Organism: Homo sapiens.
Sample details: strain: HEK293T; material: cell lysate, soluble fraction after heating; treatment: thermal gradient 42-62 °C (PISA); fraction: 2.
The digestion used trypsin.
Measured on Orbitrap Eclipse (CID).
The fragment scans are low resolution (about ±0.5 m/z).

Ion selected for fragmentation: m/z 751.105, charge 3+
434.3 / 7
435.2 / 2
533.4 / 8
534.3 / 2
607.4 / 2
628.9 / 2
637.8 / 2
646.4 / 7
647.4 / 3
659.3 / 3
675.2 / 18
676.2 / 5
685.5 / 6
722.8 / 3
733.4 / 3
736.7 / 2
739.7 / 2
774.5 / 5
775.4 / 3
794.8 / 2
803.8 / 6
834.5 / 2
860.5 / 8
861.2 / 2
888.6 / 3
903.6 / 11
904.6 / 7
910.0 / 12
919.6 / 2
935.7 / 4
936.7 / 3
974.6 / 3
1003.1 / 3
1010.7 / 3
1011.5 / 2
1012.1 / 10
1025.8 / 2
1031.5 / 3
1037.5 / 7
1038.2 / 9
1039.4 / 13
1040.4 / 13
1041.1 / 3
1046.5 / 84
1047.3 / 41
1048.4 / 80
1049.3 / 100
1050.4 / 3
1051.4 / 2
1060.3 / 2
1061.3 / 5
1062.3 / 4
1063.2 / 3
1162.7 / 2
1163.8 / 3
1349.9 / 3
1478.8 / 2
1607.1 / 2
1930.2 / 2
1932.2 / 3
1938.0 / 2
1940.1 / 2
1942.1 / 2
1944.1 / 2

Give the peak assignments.
607.4	y2+
834.5	y4+
935.7	y5+
1162.7	y7+
675.2	y8++
434.3	b1+
533.4	b2+
646.4	b3+
774.5	b4+
903.6	b5+
1039.4	b12++
435.2	b1+ iso1
534.3	b2+ iso1
647.4	b3+ iso1
904.6	b5+ iso1
936.7	y5+ iso1

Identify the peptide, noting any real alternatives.
(+304.21)-EVIQEWNLTNIK(+304.21)R (99%)

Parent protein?
Talin-1 (TLN1, Q9Y490), residues 346 to 358.